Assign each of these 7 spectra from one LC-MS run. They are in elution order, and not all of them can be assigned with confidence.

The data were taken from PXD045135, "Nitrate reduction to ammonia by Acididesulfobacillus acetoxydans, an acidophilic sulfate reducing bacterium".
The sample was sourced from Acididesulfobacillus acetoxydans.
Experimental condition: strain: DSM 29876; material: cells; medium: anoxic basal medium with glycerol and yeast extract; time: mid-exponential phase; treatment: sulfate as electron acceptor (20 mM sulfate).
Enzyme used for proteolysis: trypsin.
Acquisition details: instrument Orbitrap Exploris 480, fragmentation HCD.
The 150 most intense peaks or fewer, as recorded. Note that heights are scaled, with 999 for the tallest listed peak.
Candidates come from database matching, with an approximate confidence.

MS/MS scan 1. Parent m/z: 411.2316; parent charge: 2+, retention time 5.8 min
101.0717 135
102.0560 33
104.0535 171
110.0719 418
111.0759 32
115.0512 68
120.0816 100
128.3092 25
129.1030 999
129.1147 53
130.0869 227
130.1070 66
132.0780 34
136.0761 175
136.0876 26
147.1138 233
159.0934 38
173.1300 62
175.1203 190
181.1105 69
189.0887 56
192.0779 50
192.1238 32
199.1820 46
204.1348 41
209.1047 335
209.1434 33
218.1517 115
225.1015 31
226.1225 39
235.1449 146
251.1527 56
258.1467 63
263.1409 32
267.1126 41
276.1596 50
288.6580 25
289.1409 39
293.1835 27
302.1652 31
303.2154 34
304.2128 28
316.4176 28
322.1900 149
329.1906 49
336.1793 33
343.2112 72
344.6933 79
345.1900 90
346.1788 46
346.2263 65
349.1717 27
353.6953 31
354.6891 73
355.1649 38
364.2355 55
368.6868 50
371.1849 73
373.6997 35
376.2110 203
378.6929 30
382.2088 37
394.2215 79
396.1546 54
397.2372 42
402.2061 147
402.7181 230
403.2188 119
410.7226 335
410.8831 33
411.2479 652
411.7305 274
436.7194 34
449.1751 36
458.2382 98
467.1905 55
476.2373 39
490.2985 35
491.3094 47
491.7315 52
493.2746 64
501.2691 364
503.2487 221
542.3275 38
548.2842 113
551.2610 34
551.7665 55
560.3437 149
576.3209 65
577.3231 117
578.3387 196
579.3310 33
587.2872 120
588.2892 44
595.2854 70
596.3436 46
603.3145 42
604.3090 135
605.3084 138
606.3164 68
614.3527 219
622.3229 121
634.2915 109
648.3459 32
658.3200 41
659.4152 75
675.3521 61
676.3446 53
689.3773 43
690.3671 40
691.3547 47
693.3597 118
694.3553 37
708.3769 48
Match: LLHEE[Dehydrated]AK, moderate / LLHE[Dehydrated]EAK, very weak
Positional isomers that this scan does not fully resolve.
From protein: Electron transfer flavoprotein subunit beta (DEACI_0459, A0A8S0X370)
Ion assignments under the best match:
102.06: imm. E
110.07: imm. H
111.08: imm. H iso1
129.10: y(1)-H2O
130.09: y(1)-NH3
130.11: y(1)-H2O iso1
147.11: y(1)
199.18: a(2)
218.15: y(2)
289.14: y(5)-H2O 2+
346.18: y(6)-NH3 2+
346.23: b(3)-H2O
354.69: y(6) 2+
364.24: b(3)
402.72: p-NH3 2+
403.22: p-NH3 2+ iso1
493.27: b(4)
576.32: a(5)
595.29: y(5)
604.31: b(5)
675.35: b(6)
690.37: y(6)-H2O
691.35: y(6)-NH3
708.38: y(6)

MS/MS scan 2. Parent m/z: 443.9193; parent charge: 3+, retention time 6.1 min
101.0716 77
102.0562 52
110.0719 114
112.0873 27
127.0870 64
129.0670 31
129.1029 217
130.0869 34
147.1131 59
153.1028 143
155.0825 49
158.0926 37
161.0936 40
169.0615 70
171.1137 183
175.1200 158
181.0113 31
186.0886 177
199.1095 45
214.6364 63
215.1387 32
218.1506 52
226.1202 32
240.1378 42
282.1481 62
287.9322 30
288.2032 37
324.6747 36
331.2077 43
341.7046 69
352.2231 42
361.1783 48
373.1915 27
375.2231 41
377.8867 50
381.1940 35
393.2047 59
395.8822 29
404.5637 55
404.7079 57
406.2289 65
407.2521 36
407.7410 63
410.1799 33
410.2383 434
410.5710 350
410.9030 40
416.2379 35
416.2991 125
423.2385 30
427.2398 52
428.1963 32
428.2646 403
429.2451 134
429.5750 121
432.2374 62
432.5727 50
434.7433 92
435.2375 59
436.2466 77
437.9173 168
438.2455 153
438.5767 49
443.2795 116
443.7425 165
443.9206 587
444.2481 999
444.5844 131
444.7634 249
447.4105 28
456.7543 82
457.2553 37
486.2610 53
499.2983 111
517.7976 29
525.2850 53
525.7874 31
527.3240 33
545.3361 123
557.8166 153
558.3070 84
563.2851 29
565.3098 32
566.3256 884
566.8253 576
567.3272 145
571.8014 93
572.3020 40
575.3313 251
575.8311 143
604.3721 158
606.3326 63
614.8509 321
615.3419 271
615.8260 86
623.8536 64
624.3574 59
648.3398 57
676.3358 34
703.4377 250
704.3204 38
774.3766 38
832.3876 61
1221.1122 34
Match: TPPRVD[Dehydrated]HEKIR, strong
PTMs: dehydration on D6; Molecular formula: C58H96N20O16; From protein: Sulfite reductase (NADPH) (DEACI_0669, A0A8S0X3E4)
Ion assignments:
102.06: imm. E
110.07: imm. H
112.09: imm. R-NH3
158.09: y(1)-NH3
171.11: a(2)
175.12: y(1)
199.11: b(2)
288.20: y(2)
324.67: b(6) 2+
341.70: y(5) 2+
377.89: y(9) 3+
393.20: b(7) 2+
410.24: y(10) 3+
410.57: y(10) 3+ iso1
410.90: y(10) 3+ iso2
416.30: y(3)
435.24: b(4)-NH3
437.92: p-H2O 3+
438.25: p-NH3 3+
438.58: p-NH3 3+ iso1
443.92: p 3+
517.80: y(8) 2+
527.32: y(4)-H2O
545.34: y(4)
557.82: y(9)-NH3 2+
566.33: y(9) 2+
566.83: y(9) 2+ iso1
567.33: y(9) 2+ iso2
606.33: y(10)-NH3 2+
614.85: y(10) 2+
648.34: b(6)

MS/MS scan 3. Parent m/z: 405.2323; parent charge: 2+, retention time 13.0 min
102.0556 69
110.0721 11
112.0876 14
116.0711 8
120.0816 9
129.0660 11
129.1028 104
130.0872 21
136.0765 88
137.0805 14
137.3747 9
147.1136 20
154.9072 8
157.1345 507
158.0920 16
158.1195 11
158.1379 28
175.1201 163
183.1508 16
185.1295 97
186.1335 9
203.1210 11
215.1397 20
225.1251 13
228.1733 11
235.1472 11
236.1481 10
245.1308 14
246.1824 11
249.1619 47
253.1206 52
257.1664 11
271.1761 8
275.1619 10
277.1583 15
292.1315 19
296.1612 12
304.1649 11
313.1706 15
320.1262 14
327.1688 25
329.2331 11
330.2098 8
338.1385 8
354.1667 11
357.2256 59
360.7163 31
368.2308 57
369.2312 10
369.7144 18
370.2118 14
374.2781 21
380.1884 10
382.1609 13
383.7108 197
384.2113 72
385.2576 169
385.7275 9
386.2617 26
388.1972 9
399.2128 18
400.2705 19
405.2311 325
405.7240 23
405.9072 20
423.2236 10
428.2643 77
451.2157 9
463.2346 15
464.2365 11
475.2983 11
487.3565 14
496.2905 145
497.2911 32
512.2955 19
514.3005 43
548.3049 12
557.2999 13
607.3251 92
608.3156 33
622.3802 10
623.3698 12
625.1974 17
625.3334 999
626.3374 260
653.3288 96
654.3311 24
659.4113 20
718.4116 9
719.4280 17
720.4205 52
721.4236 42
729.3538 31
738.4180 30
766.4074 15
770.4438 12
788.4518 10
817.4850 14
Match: ALE[Dehydrated]EPLR, strong / ALEE[Dehydrated]PLR, very weak
Positional isomers that this scan does not fully resolve.
PTMs: dehydration on E3; Molecular formula: C36H60N10O11; From protein: Chaperonin GroEL (groEL, A0A8S0XW11)
Ion assignments under the best match:
102.06: imm. E
112.09: imm. R-NH3
157.13: a(2)
158.09: y(1)-NH3
158.14: a(2) iso1
175.12: y(1)
185.13: b(2)
186.13: b(2) iso1
225.13: int(LE[Dehydrated])
271.18: y(2)-NH3
296.16: b(3)
304.16: y(5)-H2O 2+
313.17: y(5) 2+
320.13: int(E[Dehydrated]EP-H2O)
338.14: int(E[Dehydrated]EP)
354.17: int(LE[Dehydrated]E)
368.23: y(3)-NH3
369.23: y(3)-NH3 iso1
369.71: y(6) 2+
385.26: y(3)
386.26: y(3) iso1
405.23: p 2+
496.29: y(4)-H2O
497.29: y(4)-H2O iso1
514.30: y(4)
607.33: y(5)-H2O
625.33: y(5)
626.34: y(5) iso1
738.42: y(6)

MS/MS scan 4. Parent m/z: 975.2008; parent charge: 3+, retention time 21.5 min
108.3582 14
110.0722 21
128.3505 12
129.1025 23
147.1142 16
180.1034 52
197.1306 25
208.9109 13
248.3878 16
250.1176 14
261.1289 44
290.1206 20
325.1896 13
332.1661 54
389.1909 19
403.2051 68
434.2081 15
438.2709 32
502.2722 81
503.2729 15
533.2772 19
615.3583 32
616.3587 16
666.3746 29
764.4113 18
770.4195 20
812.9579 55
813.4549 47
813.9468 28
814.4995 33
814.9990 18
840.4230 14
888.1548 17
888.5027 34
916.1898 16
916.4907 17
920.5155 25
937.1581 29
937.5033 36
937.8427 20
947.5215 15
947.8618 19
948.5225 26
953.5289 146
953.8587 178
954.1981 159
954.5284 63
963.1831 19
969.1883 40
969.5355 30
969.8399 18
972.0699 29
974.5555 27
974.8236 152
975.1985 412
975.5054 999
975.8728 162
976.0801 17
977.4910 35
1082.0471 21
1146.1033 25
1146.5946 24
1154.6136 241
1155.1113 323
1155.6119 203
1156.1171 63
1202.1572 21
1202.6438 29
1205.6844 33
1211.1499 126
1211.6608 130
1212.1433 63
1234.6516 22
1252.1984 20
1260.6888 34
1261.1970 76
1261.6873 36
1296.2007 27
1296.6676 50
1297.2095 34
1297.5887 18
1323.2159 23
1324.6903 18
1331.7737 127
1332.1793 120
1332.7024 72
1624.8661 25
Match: IM[Oxidation]AAVLPEKDVDGVHPVNRGYILSGQK as its M+1 isotope, strong
PTMs: oxidation on M2; Molecular formula: C129H212N36O39S; From protein: Bifunctional protein FolD (folD, A0A8S0WGR9)
Ion assignments:
110.07: imm. H
129.10: y(1)-H2O
147.11: y(1)
197.13: b(2)-CH4SO
261.13: b(2)
290.12: int(M[Oxidation]AA)
332.17: b(3)
389.19: int(M[Oxidation]AAV)
403.21: b(4)
438.27: b(5)-CH4SO
502.27: b(5)
503.27: b(5) iso1
615.36: b(6)
616.36: b(6) iso1
666.37: y(12) 2+
812.96: y(15) 2+
813.45: y(15) 2+ iso1
888.15: y(25) 3+
953.53: p-CH4SO 3+
953.86: p-CH4SO 3+ iso1
954.20: p-CH4SO 3+ iso2
954.53: p-CH4SO 3+ iso3
969.19: p-NH3 3+
969.54: b(9)
1146.10: y(21)-NH3 2+
1154.61: y(21) 2+
1155.11: y(21) 2+ iso1
1155.61: y(21) 2+ iso2
1156.12: y(21) 2+ iso3
1202.16: y(22)-H2O 2+
1202.64: y(22)-NH3 2+
1211.15: y(22) 2+
1211.66: y(22) 2+ iso1
1252.20: y(23)-NH3 2+
1260.69: y(23) 2+
1261.20: y(23) 2+ iso1
1296.20: b(24) 2+
1323.22: y(25)-NH3 2+
1324.69: b(25) 2+
1331.77: y(12)

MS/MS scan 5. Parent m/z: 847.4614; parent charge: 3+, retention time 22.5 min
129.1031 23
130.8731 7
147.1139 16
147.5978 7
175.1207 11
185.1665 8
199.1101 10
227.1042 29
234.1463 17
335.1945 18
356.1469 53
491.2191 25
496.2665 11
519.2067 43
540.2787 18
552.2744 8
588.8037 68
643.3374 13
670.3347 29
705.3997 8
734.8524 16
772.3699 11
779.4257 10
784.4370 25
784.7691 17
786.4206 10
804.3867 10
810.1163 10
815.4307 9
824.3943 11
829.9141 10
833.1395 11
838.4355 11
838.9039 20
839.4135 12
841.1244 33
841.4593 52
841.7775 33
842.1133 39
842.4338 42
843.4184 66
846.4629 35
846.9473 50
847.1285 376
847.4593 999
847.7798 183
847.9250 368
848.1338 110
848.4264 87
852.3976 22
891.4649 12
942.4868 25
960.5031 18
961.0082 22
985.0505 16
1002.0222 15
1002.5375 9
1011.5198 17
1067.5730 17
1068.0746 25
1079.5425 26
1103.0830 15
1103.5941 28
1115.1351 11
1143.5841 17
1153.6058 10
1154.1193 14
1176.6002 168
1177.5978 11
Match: STPGLELNRRGNIVADPETLATSK as its M+1 isotope, moderate
Ion assignments:
129.10: y(1)-H2O
147.11: y(1)
234.15: y(2)
335.19: y(3)
786.42: y(15) 2+
841.12: p-H2O 3+
841.46: p-H2O 3+ iso1
847.13: p 3+
847.46: p 3+ iso1
960.50: b(18) 2+
961.01: b(18) 2+ iso1
1002.02: b(19)-H2O 2+
1067.57: b(20) 2+
1068.07: b(20) 2+ iso1
1103.08: b(21) 2+
1103.59: b(21) 2+ iso1
1153.61: b(22) 2+

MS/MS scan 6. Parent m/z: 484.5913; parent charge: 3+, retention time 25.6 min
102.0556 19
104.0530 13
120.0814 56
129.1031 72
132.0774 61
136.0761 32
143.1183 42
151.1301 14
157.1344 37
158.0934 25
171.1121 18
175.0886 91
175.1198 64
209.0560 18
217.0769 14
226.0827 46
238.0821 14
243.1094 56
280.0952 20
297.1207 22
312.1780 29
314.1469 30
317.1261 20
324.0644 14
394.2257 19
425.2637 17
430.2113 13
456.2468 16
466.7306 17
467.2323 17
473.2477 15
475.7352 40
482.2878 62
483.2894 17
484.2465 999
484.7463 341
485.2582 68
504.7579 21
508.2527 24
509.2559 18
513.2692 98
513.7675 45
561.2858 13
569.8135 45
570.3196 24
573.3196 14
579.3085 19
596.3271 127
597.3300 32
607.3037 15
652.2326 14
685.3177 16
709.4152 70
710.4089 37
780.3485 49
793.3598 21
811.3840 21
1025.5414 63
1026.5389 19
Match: NQALGGW[Oxidation]LNGLHR, strong
PTMs: oxidation on W7; Molecular formula: C63H98N22O18; From protein: CoB--CoM heterodisulfide reductase 1 iron-sulfur subunit A (DEACI_0457, A0A8S0W1S7)
Ion assignments:
143.12: int(LG-CO)
158.09: y(1)-NH3
171.11: int(LG)
175.12: y(1)
226.08: b(2)-NH3
243.11: b(2)
297.12: b(3)-NH3
312.18: y(2)
314.15: b(3)
317.13: int(GGW[Oxidation])
425.26: y(3)
430.21: int(W[Oxidation]LN)
456.25: y(7) 2+
482.29: y(4)
483.29: y(4) iso1
504.76: y(9)-NH3 2+
513.27: y(9) 2+
513.77: y(9) 2+ iso1
569.81: y(10) 2+
570.32: y(10) 2+ iso1
579.31: y(5)-NH3
596.33: y(5)
597.33: y(5) iso1
709.42: y(6)
1025.54: y(9)
1026.54: y(9) iso1

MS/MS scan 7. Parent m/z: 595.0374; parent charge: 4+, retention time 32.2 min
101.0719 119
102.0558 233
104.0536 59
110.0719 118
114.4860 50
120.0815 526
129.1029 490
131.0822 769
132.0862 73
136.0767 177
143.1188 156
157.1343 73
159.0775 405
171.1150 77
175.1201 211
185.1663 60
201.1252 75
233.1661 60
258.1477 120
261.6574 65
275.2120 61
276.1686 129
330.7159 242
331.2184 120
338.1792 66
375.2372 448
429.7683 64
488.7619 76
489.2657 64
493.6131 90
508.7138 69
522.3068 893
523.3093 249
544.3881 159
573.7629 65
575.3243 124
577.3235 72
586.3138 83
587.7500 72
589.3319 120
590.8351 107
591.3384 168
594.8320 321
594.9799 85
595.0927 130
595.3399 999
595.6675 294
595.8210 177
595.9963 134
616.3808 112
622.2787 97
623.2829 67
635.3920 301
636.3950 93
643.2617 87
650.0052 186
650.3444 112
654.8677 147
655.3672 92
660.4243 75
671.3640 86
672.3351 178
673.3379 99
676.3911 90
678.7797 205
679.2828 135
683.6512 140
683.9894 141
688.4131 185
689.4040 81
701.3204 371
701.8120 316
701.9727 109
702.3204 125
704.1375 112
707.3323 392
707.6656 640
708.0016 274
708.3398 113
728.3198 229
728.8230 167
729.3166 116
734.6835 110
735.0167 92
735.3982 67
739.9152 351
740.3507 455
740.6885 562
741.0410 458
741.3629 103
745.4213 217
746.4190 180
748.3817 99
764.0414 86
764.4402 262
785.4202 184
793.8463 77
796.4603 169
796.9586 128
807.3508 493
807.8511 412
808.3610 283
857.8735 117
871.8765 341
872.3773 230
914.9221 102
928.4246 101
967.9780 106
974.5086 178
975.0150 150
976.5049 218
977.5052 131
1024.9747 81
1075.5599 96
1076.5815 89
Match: SAVANAEHNLELNPDELFVTR with a calcium ion in place of two protons (+37.947 Da); the site is not settled, strong
From protein: Large ribosomal subunit protein uL22 (rplV, A0A8S0XAN2)
Ion assignments:
102.06: imm. E
110.07: imm. H
120.08: imm. F
131.08: a(2)
132.09: a(2) iso1
143.12: int(AV-CO)
159.08: b(2)
171.12: int(AV)
175.12: y(1)
201.13: int(VT)
258.15: b(3)
261.66: y(4) 2+
276.17: y(2)
375.24: y(3)
488.76: y(8) 2+
489.27: y(8) 2+ iso1
522.31: y(4)
523.31: y(4) iso1
587.75: b(11) 2+
635.39: y(5)
636.40: y(5) iso1
683.65: y(17) 3+
683.99: y(17) 3+ iso1
701.32: b(13) 2+
707.33: y(18) 3+
707.67: y(18) 3+ iso1
708.00: y(18) 3+ iso2
708.34: y(18) 3+ iso3
740.35: y(19) 3+
740.69: y(19) 3+ iso1
764.04: y(20) 3+
764.44: y(6)
807.35: b(15) 2+
807.85: b(15) 2+ iso1
871.88: b(16) 2+
872.38: b(16) 2+ iso1
928.42: b(17) 2+
976.50: y(8)
977.51: y(8) iso1
1024.97: y(17) 2+